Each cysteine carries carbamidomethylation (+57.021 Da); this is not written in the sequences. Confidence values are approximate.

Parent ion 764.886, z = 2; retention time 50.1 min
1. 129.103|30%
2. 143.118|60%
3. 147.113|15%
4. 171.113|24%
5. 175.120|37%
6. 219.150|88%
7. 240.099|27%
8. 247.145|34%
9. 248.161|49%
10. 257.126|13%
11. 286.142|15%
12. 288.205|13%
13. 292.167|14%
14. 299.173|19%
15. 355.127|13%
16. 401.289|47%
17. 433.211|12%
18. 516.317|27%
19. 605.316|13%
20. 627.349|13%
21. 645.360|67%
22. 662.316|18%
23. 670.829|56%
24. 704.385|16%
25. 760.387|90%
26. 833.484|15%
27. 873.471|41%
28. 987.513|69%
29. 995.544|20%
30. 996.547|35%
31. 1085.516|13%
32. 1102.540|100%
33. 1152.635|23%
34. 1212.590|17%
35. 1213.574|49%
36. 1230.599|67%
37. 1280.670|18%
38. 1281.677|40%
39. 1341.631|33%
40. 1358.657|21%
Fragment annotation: 175.120 y1 +R, 288.205 y2 +I, 401.289 y3 +L, 516.317 y4 +D, 645.360 y5 +E, 760.387 y6 +D, 873.471 y7 +L, 987.513 y8 +N, 1102.540 y9 +D, 1230.599 y10 +Q, 1358.657 y11 +Q, 171.113 b2 +AV, 299.173 b3 +Q, 627.349 y5-H2O, 1085.516 y9-NH3, 1212.590 y10-H2O, 1213.574 y10-NH3, 1341.631 y11-NH3, 670.829 y11-H2O++, 143.118 a2, 257.126 int. QQ
Likeliest peptide: AVQQDNLDEDLIR
Estimated probability: 0.99
Modified residues: none | Chemical formula: C63H105N19O25 | Monoisotopic mass: 1527.7529 Da | Protein match: Ubiquitin-like modifier-activating enzyme 1 (UBA1, A0A6J2E4P4) | Protein positions: 372-384
Looks chimeric with: FVEGVYKVELDTK/2 at m/z 763.91, with 147.113 y1, 247.145 b2, 248.161 y2, 433.211 b4, 605.316 y5, 704.385 y6, 995.544 y8, 1280.670 y11

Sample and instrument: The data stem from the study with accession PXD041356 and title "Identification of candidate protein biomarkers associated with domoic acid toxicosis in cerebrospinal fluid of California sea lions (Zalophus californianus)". Species sampled: Zalophus californianus. The sample: material: cerebrospinal fluid; setting: stranded animals in rehabilitation, collected post-mortem. The protease here was trypsin. These spectra were measured on Orbitrap Fusion Lumos.